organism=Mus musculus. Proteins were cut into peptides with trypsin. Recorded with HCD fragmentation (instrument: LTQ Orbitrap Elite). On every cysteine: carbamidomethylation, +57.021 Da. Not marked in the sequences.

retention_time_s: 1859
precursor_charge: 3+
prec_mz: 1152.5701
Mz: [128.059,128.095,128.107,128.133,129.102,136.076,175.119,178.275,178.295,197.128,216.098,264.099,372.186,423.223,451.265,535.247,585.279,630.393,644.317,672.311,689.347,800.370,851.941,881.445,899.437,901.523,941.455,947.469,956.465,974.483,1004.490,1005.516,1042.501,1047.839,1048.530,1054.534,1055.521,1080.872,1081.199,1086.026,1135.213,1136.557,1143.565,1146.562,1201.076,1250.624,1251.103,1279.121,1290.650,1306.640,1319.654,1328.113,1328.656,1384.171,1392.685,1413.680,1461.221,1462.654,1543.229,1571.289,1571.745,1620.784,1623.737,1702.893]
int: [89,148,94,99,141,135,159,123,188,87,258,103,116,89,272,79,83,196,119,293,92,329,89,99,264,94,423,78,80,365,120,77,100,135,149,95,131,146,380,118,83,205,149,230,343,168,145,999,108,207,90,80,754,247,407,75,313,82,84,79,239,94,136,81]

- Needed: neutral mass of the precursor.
  Evaluating 3 × (m/z − 1.00728) gives 3454.688 Da.

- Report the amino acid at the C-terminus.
  Arginine, R.

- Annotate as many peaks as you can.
  175.119: y1+, 630.393: y6+, 901.523: y8+, 451.265: y8++, 947.469: y16++, 1004.490: y18++, 1086.026: y19++, 1136.557: y20++, 1201.076: y21++, 1250.624: y22++, 1279.121: y23++, 1328.656: y24++, 1392.685: y25++, 1461.221: y26++, 1571.289: y28++, 1047.839: y28+++, 1620.784: y29++, 216.098: b2+, 372.186: b4+, 535.247: b5+, 672.311: b6+, 800.370: b7+, 899.437: b8+, 956.465: b9+, 1055.521: b10+, 1319.654: y24-H2O++, 1384.171: y25-NH3++, 644.317: a6+, 1146.562: p-H2O+++, 136.076: imm Y

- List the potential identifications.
    SQVGYHQVGVETYGGGIWSTWFDRDLTLAGR (prob. 99%)